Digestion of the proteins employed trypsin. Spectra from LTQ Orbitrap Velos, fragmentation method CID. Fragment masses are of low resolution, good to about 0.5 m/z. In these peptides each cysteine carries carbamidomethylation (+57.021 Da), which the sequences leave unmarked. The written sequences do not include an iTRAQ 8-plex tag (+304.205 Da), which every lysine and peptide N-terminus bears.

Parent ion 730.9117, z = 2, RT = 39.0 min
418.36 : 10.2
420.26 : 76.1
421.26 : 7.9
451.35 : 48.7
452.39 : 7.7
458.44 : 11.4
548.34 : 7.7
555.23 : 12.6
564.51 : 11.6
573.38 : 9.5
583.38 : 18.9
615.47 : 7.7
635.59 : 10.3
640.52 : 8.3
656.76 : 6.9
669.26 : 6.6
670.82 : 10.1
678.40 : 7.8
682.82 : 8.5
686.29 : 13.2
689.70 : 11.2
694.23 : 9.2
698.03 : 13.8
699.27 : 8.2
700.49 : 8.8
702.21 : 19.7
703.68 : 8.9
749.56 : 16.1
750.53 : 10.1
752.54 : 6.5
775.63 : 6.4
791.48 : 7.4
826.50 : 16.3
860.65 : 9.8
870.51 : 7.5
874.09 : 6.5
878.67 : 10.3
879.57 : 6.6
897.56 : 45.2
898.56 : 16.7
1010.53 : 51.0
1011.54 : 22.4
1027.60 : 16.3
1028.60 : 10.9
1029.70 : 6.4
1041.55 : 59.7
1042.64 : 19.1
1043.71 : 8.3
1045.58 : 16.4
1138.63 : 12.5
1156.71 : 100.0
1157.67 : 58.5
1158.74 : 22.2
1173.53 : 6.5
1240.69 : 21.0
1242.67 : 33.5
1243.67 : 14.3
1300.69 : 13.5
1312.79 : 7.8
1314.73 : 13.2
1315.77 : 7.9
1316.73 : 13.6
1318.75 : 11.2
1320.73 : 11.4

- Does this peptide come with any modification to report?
  No, there is none to report.

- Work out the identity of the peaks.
  451.35 (y1 +K); 564.51 (y2 +I); 635.59 (y3 +A); 749.56 (y4 +N); 878.67 (y5 +E); 1041.55 (y6 +Y); 420.26 (b1 +D); 583.38 (b2 +Y); 826.50 (b4 +EN); 897.56 (b5 +A); 1010.53 (b6 +I); 421.26 (b1 13C); 452.39 (y1 13C); 750.53 (y4 13C); 898.56 (b5 13C); 1011.54 (b6 13C); 1042.64 (y6 13C)

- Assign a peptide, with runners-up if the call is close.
  DYENAIK
Reliability: 99%

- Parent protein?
  Serine/threonine-protein phosphatase 5 (Ppp5c, P53042, Rattus norvegicus), residues 43 to 49; number of other genes with the same peptide: 1.